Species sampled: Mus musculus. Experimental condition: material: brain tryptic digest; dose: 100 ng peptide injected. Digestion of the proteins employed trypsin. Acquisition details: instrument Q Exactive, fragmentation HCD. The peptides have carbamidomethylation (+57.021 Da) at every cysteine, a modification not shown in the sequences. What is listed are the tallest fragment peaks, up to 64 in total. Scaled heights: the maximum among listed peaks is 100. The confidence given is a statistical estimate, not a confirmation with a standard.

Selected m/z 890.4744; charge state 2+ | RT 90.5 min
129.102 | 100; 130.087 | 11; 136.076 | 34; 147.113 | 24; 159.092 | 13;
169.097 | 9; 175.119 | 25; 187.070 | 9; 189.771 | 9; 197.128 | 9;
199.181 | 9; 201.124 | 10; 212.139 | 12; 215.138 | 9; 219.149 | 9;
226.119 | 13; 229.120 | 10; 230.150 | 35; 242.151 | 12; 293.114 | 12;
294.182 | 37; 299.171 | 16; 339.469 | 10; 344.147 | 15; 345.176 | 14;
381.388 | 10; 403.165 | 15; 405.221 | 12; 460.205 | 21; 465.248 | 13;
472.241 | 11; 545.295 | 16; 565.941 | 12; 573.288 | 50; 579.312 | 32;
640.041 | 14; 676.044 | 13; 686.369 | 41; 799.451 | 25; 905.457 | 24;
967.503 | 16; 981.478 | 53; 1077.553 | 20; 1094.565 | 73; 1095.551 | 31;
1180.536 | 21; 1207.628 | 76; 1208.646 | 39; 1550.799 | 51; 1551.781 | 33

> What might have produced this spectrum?
TKDDIIICEIGEVFK
Assignment confidence: 0.99

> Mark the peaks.
m/z 147.11: y1
m/z 294.18: y2
m/z 579.31: y5
m/z 981.48: y8
m/z 1094.57: y9
m/z 1207.63: y10
m/z 1550.80: y13
m/z 230.15: b2
m/z 345.18: b3
m/z 460.21: b4
m/z 573.29: b5
m/z 686.37: b6
m/z 799.45: b7
m/z 129.10: y1-H2O
m/z 130.09: y1-NH3
m/z 212.14: b2-H2O
m/z 545.30: a5
m/z 187.07: internal-GE
m/z 201.12: internal-DI-CO
m/z 229.12: internal-DI
m/z 344.15: internal-DDI
m/z 403.17: internal-ICE
m/z 472.24: internal-KDDI

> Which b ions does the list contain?
b2, b3, b4, b5, b6 and b7.

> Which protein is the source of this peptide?
Sorting and assembly machinery component 50 homolog (Samm50, Q8BGH2), residues 58 to 72.

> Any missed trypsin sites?
Number missed: 1, directly after K2.